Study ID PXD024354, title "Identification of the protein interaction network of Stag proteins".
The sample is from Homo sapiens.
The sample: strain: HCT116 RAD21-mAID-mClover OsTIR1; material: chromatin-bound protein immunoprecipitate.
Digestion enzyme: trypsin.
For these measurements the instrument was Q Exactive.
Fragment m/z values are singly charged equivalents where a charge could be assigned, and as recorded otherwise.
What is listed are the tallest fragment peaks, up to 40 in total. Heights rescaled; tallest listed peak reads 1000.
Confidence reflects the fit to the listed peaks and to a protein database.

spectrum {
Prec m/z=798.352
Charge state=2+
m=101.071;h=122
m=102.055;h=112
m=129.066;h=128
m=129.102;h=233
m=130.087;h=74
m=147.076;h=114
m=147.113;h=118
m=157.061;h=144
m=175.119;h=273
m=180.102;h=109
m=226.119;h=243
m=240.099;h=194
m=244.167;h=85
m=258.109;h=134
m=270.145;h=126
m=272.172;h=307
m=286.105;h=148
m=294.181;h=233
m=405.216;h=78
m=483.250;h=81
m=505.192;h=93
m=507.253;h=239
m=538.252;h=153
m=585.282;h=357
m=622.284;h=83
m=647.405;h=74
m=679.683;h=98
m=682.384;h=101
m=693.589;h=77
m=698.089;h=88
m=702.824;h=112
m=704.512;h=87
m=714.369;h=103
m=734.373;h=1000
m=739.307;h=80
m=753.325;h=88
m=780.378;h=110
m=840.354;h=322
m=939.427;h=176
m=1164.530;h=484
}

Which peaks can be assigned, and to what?
175.119 -> y1 +R, 507.253 -> y5, 622.284 -> y6 +D, 753.325 -> y7 +M, 840.354 -> y8 +S, 939.427 -> y9 +V, 1164.530 -> y11 +PQ, 157.061 -> b2-H2O, 286.105 -> b3-H2O, 147.076 -> a2, 101.071 -> imm Q, 102.055 -> imm E

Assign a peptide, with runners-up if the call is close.
SSEQPQVSMDTGSSR (prob. 99%)

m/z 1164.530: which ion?
The peak at m/z 1164.530 comes from y11, that is, the last 11 residues (PQVSMDTGSSR), charge 1+.